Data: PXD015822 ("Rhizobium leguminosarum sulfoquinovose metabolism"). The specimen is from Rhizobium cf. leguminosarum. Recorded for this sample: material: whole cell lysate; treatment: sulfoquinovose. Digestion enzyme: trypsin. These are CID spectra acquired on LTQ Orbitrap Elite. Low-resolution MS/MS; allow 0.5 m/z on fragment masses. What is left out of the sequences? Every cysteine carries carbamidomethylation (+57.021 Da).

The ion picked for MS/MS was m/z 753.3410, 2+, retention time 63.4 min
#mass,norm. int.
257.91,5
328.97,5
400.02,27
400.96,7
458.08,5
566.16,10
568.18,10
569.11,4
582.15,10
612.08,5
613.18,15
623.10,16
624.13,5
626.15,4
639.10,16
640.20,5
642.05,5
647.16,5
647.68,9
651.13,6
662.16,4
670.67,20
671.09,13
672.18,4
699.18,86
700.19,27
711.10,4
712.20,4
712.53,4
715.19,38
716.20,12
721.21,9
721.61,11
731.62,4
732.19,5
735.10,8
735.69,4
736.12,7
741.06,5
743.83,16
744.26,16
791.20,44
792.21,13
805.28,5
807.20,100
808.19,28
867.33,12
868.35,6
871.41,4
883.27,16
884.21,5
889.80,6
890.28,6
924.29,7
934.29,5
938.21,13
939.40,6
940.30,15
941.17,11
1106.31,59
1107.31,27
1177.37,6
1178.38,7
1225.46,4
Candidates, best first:
1. KEAAPAM[Oxidation]PAGPGMDF (confidence 60%)
2. KEAAPAMPAGPGM[Oxidation]DF (confidence 40%)
Peak assignments under the best match: 566.16 (y5), 623.10 (y6), 791.20 (y8), 938.21 (y9), 1106.31 (y11), 1177.37 (y12), 257.91 (b2), 328.97 (b3), 400.02 (b4), 568.18 (b6), 715.19 (b7), 883.27 (b9), 940.30 (b10), 1225.46 (b13), 613.18 (b13++), 670.67 (b14++), 744.26 (parent-H2O++), 400.96 (b4 13C), 569.11 (b6 13C), 624.13 (y6 13C), 716.20 (b7 13C), 792.21 (y8 13C), 884.21 (b9 13C), 939.40 (y9 13C), 941.17 (b10 13C), 1107.31 (y11 13C)